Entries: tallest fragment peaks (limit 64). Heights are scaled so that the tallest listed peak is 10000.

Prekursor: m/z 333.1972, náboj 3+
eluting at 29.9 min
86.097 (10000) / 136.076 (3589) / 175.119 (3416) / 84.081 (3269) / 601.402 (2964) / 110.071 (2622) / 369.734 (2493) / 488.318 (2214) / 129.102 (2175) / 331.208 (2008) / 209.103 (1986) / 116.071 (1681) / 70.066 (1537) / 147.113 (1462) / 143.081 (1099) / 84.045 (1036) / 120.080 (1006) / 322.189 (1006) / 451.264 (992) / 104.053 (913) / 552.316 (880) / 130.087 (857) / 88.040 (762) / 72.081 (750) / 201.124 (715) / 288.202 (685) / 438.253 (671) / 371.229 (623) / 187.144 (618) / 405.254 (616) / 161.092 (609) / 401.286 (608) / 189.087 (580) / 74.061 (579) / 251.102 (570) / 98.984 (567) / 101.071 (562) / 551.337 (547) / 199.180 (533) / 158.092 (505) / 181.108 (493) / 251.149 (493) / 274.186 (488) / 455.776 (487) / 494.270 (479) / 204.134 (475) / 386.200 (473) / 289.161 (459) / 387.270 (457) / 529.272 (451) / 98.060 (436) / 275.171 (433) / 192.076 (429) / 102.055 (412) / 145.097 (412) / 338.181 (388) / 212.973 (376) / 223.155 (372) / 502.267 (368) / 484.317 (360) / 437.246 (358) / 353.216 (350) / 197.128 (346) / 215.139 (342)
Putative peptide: STAHLSLIR
How sure: 99%
Formula: C43H76N14O13
Monoisotopic mass: 996.5716 Da
Explained intensity: 44%
Cleavages seen: 8 of 8
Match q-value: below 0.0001
Protein match: Signal recognition particle subunit SRP72 (SRP72, E1BB38)
Protein positions: 443-451
Species: Bos taurus
Neutral mass: 996.570 Da
Residues whose order the peaks leave open: none
Peak labels:
- 175.119: y1
- 288.202: y2
- 401.286: y3
- 488.318: y4
- 601.402: y5
- 369.734: y6++
- 405.254: y7++
- 455.776: y8++
- 189.087: b2
- 158.092: y1-NH3
- 161.092: a2
- 322.189: int AHL
- 338.181: int HLS
- 451.264: int HLSL
- 74.061: Imm-T
- 86.097: Imm-L/I
- 110.071: Imm-H

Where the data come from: Biological source: Bos taurus. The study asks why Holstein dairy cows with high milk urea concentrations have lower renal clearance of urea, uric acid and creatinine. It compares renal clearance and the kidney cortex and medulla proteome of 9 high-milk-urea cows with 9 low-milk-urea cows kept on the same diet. The sample: strain: German Holstein; material: kidney cortex and medulla; medium: total mixed ration, 15% crude protein. Enzymatic digestion was performed using trypsin. Mass spectrometer used: Q Exactive HF.